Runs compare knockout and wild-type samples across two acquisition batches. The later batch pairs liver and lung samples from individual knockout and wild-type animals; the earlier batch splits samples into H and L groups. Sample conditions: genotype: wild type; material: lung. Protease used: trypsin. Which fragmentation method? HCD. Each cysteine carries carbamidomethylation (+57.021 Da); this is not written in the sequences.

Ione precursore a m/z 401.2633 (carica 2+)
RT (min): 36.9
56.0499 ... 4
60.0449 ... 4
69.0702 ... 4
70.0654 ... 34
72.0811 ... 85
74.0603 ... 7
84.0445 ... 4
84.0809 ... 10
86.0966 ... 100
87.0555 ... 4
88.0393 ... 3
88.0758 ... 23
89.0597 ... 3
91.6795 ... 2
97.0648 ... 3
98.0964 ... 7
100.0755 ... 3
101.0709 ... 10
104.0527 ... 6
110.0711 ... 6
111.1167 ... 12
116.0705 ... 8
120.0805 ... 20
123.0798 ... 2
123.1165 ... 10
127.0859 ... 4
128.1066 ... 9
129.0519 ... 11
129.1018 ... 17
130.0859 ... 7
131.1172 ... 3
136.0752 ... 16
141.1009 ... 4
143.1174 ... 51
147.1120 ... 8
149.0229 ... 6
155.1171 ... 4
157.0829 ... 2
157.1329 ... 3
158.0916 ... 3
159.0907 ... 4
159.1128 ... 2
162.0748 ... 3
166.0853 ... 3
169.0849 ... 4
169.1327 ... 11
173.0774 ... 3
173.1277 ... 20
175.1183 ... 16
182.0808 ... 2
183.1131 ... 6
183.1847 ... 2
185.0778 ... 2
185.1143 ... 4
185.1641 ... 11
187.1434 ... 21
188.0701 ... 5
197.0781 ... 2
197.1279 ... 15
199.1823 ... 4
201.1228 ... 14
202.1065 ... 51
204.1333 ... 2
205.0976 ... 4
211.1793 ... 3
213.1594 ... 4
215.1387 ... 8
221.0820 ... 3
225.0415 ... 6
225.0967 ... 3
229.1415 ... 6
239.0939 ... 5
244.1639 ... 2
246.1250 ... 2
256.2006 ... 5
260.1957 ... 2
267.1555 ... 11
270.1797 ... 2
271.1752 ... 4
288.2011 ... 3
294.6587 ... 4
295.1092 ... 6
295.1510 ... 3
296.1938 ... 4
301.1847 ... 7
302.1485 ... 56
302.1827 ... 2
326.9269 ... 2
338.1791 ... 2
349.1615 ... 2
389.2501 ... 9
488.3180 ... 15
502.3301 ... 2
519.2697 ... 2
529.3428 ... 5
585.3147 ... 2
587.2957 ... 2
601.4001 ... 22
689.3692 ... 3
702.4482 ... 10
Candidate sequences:
#1 VTLVTLR	90%
Molecular formula: C36H68N10O10; Theoretical neutral mass: 800.5120 Da; Mass error: +0.1 ppm; Intensity explained: 33%; Observed mass: 800.512 Da; Stretches of unproven order: none
Peak assignments:
175.1183  y1 +R
288.2011  y2 +L
389.2501  y3 +T
488.3180  y4 +V
601.4001  y5 +L
702.4482  y6 +T
201.1228  b2 +VT
158.0916  y1-NH3
271.1752  y2-NH3
183.1131  b2-H2O
296.1938  b3-H2O
173.1277  a2
72.0811  imm(V)
74.0603  imm(T)
86.0966  imm(L/I)